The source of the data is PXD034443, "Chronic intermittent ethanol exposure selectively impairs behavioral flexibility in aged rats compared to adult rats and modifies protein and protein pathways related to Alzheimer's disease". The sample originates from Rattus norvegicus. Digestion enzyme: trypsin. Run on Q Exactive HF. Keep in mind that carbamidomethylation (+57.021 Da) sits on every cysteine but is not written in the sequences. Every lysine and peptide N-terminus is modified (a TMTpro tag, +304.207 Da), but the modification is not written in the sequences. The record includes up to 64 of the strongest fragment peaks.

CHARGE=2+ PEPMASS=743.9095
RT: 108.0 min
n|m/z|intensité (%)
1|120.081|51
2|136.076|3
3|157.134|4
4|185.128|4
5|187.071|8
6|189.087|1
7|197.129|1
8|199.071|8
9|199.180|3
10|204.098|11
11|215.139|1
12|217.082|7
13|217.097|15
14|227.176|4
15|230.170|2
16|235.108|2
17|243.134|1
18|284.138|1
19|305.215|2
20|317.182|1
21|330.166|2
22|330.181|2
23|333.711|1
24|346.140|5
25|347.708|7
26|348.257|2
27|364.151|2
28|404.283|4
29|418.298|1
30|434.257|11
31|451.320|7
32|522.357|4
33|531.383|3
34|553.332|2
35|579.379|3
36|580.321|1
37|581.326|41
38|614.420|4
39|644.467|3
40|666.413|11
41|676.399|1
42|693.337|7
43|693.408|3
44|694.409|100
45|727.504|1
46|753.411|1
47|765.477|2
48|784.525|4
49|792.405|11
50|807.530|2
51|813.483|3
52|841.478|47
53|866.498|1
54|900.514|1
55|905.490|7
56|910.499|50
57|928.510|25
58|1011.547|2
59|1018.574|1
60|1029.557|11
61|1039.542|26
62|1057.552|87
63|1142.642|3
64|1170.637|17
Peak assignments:
mz,ion
204.098,y2 +AN
317.182,y3 +L
434.257,b1 +E
581.326,b2 +F
694.409,b3 +I
841.478,b4 +F
928.510,b5 +S
1057.552,b6 +E
1170.637,b7 +L
187.071,y2-NH3
676.399,b3-H2O
910.499,b5-H2O
1039.542,b6-H2O
553.332,a2
666.413,a3
813.483,a4
900.514,a5
1029.557,a6
1142.642,a7
157.134,int LA-CO
185.128,int LA
189.087,int SE-CO
199.071,int SE-H2O
199.180,int LL-CO
215.139,int EL-CO
217.082,int SE
217.097,int FS-H2O
227.176,int LL
235.108,int FS
243.134,int EL
330.166,int SEL
346.140,int FSE-H2O
364.151,int FSE
120.081,imm. F
305.215,cleaved tag
Best hit: EFIFSELLAN
Conf.: very strong
PTMs: only the fixed ones | Monoisotopic mass: 1485.8040 Da | Intensity explained: 86% | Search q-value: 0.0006 | Protein: Dynamin-1 (Dnm1, P21575) | Location: 695-704 | Observed mass: 1485.804 Da | Cleavage: one end was not made by the enzyme | Stretches of unproven order: A9-N10